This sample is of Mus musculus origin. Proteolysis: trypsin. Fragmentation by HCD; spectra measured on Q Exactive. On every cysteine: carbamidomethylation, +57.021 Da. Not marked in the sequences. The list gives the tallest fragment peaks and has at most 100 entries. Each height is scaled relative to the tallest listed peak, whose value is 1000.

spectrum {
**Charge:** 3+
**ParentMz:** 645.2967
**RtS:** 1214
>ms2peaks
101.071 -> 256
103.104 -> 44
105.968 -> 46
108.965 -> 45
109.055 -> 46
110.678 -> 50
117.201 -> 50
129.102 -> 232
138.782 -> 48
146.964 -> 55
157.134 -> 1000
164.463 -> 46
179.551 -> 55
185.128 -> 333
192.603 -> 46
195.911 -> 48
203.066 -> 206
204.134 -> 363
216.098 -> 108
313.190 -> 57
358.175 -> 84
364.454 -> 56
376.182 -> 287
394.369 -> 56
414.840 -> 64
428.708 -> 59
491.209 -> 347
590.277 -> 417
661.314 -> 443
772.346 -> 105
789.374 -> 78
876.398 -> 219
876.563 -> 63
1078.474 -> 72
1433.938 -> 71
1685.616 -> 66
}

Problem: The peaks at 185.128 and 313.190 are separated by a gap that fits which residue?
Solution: A residue mass of 128.059, that of glutamine (Q), matches the observed gap of 128.062.

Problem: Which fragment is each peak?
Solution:
204.134: y2+
376.182: y4+
491.209: y5+
590.277: y6+
661.314: y7+
789.374: y8+
876.398: y9+
185.128: b2+
313.190: b3+
428.708: b8++
129.102: y1-H2O+
358.175: y4-H2O+
772.346: y8-NH3+
157.134: a2+
203.066: int. SD
216.098: int. QS
101.071: imm(Q)

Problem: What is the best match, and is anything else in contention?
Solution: AIQKDDGQSDSQAVDGDGK, probability 99%

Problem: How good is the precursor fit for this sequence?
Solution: By calculation the m/z is 645.2960, which means an error of +1.1 ppm.